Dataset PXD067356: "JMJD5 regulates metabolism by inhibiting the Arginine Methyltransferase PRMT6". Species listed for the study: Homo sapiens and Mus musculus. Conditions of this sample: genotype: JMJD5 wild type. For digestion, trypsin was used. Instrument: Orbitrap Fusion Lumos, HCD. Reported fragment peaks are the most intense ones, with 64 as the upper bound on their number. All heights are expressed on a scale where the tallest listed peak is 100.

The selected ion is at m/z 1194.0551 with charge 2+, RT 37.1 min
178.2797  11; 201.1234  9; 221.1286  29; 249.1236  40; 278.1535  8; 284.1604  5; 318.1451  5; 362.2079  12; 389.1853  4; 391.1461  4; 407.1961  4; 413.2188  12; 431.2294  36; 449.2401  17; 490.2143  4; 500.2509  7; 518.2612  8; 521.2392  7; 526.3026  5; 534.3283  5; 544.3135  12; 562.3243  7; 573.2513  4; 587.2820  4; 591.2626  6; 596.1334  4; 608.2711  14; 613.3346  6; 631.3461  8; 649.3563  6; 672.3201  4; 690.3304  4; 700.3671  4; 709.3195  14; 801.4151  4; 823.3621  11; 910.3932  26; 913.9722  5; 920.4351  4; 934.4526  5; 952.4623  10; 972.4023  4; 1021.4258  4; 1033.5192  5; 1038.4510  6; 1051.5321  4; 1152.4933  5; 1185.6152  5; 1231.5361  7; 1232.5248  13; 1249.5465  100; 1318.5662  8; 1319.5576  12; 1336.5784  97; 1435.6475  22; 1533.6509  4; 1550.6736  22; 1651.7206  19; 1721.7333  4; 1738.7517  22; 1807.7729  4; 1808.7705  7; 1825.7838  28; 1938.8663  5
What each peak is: 278.1535 y2 +MK; 407.1961 y3 +E; 521.2392 y4 +N; 608.2711 y5 +S; 709.3195 y6 +T; 823.3621 y7 +N; 910.3932 y8 +S; 1038.4510 y9 +Q; 1152.4933 y10 +N; 1249.5465 y11 +P; 1336.5784 y12 +S; 1435.6475 y13 +V; 1550.6736 y14 +D; 1651.7206 y15 +T; 1738.7517 y16 +S; 1825.7838 y17 +S; 1938.8663 y18 +L; 249.1236 b2 +TF; 362.2079 b3 +I; 449.2401 b4 +S; 562.3243 b5 +L; 649.3563 b6 +S; 952.4623 b9 +STD; 1051.5321 b10 +V; 389.1853 y3-18; 1021.4258 y9-17; 1231.5361 y11-18; 1232.5248 y11-17; 1318.5662 y12-18; 1319.5576 y12-17; 1533.6509 y14-17; 1721.7333 y16-17; 1807.7729 y17-18; 1808.7705 y17-17; 431.2294 b4-18; 544.3135 b5-18; 631.3461 b6-18; 934.4526 b9-18; 1033.5192 b10-18; 221.1286 a2; 534.3283 a5; 201.1234 int. IS; 284.1604 int. VSP; 391.1461 int. SSTD
Call: TFISLSSTDVSPNQSNTSNEMK 99%
Calculated monoisotopic mass: 2386.0958 Da
Bond coverage: 19 of 21
Source protein: M-phase phosphoprotein 9 (MPHOSPH9, Q99550)
Protein positions: 385-406
Measured neutral mass: 2386.096 Da
Residues whose order the peaks leave open: T1-F2, M21-K22